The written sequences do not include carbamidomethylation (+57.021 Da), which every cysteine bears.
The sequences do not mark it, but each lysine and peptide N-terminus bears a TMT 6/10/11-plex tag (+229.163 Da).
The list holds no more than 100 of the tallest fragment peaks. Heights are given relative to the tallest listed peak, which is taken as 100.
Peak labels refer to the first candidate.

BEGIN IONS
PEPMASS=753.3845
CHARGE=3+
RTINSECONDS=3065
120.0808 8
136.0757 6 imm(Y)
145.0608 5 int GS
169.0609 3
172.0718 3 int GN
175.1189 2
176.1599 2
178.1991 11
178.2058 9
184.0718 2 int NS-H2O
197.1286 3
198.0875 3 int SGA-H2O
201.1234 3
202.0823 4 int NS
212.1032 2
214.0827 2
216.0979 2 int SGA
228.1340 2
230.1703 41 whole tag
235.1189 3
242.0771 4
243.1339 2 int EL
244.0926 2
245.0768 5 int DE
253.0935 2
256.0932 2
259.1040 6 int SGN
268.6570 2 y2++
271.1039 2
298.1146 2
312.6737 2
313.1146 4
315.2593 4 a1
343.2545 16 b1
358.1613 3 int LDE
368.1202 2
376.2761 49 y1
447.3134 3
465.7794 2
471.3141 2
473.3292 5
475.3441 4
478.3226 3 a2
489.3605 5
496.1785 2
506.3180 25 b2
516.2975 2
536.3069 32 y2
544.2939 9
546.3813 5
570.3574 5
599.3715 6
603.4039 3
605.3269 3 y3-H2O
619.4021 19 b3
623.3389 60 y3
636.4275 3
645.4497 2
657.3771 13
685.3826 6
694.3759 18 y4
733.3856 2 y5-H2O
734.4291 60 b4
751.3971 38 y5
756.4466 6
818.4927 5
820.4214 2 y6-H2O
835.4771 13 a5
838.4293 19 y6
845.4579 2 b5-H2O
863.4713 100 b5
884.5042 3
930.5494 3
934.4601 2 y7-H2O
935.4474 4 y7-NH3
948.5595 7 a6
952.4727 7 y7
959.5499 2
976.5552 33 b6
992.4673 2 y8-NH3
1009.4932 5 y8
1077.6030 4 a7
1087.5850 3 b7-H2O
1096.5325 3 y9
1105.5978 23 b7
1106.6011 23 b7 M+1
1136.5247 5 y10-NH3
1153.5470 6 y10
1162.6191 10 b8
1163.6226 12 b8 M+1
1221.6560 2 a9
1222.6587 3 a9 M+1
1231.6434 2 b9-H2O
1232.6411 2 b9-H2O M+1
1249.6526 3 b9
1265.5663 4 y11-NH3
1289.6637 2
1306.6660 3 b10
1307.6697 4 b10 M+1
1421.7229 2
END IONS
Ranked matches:
1) LYLDELEGSGNSGASCK (prob. 99%)
Monoisotopic mass: 2257.1302 Da | Error: +0.6 ppm | Bond coverage: 16 of 16 | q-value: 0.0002 | Source protein: Golgi-associated PDZ and coiled-coil motif-containing protein (Gopc, Q8BH60) | Precursor neutral mass: 2257.132 Da

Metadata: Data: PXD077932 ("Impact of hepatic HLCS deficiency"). In terms of species, the sample is from Mus musculus. Experimental condition: run type: fraction series; material: liver; genotype: Hlcs floxed; time: 24 h fasted; tmt mix: eGFP-injected control and iCre-injected Hlcs liver knockout; fraction: 2. Proteolysis was carried out with trypsin. Measured on Orbitrap Fusion Lumos (HCD).